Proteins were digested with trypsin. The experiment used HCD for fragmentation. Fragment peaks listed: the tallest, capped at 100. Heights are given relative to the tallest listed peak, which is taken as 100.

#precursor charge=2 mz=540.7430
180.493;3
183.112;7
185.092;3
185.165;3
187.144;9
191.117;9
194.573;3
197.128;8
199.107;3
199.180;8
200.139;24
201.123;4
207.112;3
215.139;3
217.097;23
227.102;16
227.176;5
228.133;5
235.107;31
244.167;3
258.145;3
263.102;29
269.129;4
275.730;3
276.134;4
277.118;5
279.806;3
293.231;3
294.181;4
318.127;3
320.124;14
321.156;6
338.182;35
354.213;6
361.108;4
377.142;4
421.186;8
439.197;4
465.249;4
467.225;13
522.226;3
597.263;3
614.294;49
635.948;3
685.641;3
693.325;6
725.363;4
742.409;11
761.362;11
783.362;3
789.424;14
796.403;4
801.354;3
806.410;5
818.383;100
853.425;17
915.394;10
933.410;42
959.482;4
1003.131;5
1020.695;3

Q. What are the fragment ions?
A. {"y2 +YR": 338.182, "y3 +E": 467.225, "y4 +F": 614.294, "y5 +F": 761.362, "y6 +G": 818.383, "y7 +D": 933.410, "b2 +FD": 263.102, "b3 +G": 320.124, "y2-NH3": 321.156, "y4-NH3": 597.263, "y6-NH3": 801.354, "y7-H2O": 915.394, "a2": 235.107, "internal FE": 277.118}

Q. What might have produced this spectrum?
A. FDGFFEYR, probability 0.99

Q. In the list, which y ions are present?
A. y2, y3, y4, y5, y6 and y7.

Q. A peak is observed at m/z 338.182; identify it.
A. m/z 338.182 is due to y2, that is, the last 2 residues (YR), charge 1+.